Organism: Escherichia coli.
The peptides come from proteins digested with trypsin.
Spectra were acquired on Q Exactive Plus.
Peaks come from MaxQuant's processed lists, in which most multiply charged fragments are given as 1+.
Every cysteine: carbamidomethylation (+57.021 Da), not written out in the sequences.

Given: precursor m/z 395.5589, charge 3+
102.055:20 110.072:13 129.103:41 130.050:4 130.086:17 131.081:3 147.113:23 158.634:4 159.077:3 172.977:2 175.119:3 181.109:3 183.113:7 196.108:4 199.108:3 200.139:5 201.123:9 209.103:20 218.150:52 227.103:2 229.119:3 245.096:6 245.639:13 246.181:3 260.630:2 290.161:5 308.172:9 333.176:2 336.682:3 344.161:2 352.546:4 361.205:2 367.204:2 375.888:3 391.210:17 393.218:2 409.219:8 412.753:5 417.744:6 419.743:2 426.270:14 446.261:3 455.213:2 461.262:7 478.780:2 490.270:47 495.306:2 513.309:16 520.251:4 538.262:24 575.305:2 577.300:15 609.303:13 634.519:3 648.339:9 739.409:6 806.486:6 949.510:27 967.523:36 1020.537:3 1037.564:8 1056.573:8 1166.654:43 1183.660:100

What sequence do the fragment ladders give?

For the precursor at m/z 395.5589 in charge state 3+, the neutral mass is 1183.655 Da.

Start at 19.018 (water plus a proton) and follow the y series from the C-terminus:
y1 147.113: +128.095 = K
y2 218.150: +71.037 = A
y3 333.176: +115.026 = D
y4 446.261: +113.085 = L/I
y5 575.305: +129.044 = E
Last y -> MH+ (whole peptide): 609.36 = residues left unassigned

The b-ion series, read from the N-terminus, with a start of 1.007 (one proton):
b2 229.119: +228.112 = a gap, perhaps D + L/I, or E + V, or M + P
b4 513.309: +284.190 = a gap, perhaps K + R
b6 739.409: +226.100 = a gap, perhaps E + P
b8 967.523: +228.114 = a gap, perhaps D + L/I, or E + V
Between the last b ion and the whole peptide (MH+ - H2O): 199.13 = a gap, perhaps A + K

Joining the ladders at b 513.309 and y 575.305: 97.06 = P

Combined: (228.112 Da)(284.190 Da)PELDAK. These steps give only the mass of each gap. I and L are not distinguished.

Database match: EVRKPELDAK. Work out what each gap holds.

The gap of 228.112 is EV, calculated 228.111.
The gap of 284.190 is RK, calculated 284.196.
The peptide's calculated mass is 1183.656 Da.

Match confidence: secure
Peak annotations: 102.055 is a1, 129.103 is y1-H2O, 130.086 is y1-NH3, 147.113 is y1, 200.139 is y2-H2O, 201.123 is a2, 218.150 is y2, 229.119 is b2, 333.176 is y3, 336.682 is y6 2+, 352.546 is y9 3+, 361.205 is b6-H2O 2+, 367.204 is b3-H2O, 417.744 is b7-H2O 2+, 446.261 is y4, 455.213 is internal-PELD, 478.780 is y8 2+, 495.306 is b4-H2O, 513.309 is b4, 575.305 is y5, 739.409 is b6, 949.510 is b8-H2O, 967.523 is b8, 1020.537 is b9-H2O